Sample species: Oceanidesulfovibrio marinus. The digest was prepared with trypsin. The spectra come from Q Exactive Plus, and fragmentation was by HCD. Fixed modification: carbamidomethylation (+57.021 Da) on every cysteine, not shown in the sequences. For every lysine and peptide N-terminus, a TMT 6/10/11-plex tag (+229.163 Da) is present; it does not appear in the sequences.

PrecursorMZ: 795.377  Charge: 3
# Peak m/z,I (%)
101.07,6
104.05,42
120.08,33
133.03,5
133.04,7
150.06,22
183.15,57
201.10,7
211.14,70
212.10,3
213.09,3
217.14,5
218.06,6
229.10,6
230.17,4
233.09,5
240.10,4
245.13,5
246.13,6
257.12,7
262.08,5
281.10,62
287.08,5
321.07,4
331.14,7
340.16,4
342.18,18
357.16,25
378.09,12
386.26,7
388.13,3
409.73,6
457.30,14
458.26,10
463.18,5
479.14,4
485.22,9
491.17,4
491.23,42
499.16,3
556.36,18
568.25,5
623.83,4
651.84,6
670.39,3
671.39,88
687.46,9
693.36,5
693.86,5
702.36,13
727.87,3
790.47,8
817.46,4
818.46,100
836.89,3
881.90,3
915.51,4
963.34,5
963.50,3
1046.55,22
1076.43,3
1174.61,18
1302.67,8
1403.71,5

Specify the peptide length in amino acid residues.
The peptide has 19 residues.

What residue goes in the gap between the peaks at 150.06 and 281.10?
The interval measures 131.04 and matches methionine (M), residue mass 131.04.

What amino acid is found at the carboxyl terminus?
The residue is methionine (M).

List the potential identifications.
* GVAVDFPMQQTCCGLPLMM - very strong

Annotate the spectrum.
101.07 → Q immonium
104.05 → M immonium
120.08 → F immonium
133.04 → C(cam) immonium
150.06 → y1
183.15 → int LP-CO
201.10 → int PM-CO
211.14 → int LP
217.14 → int LM-CO
218.06 → int CG
229.10 → int PM
230.17 → tag ion
245.13 → int LM
257.12 → int QQ
262.08 → int TC
281.10 → y2
321.07 → int CC
331.14 → int CGL
342.18 → int PLM
357.16 → int PMQ
378.09 → int CCG
386.26 → b2
457.30 → b3
479.14 → int TCCG
485.22 → int PMQQ
491.17 → int CCGL
491.23 → y4
556.36 → b4
671.39 → b5
790.47 → a6
818.46 → b6
915.51 → b7
1046.55 → b8
1174.61 → b9
1302.67 → b10
1403.71 → b11

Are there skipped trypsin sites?
No, none.

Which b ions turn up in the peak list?
b2, b3, b4, b5, b6, b7, b8, b9, b10 and b11.

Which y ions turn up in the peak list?
y1, y2 and y4.